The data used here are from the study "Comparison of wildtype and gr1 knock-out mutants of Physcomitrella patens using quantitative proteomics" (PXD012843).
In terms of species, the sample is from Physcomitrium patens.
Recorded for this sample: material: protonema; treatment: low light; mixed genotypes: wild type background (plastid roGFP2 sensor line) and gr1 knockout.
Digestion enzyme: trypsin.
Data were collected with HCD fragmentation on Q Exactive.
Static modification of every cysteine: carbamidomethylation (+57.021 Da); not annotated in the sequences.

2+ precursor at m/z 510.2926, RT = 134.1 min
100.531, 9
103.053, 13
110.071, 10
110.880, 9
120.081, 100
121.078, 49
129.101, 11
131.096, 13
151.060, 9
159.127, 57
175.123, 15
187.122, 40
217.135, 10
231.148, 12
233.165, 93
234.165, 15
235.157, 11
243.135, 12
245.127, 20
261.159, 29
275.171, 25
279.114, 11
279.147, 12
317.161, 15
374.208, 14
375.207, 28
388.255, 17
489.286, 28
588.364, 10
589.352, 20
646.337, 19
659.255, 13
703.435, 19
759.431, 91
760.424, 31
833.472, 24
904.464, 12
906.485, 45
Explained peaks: 120.08 = immonium F; 233.17 = a2; 759.43 = y7; 906.49 = y8; 261.16 = b2; 275.17 = y3; 646.34 = y6; 388.26 = y4; 243.14 = internal-LE; 129.10 = y1-H2O
Top candidate: IFLEELGAK
Chance of being right: 0.99
Other possibilities: none close
Intensity explained: 45%
Bonds covered: 5 of 8
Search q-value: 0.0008
Measured neutral mass: 1018.571 Da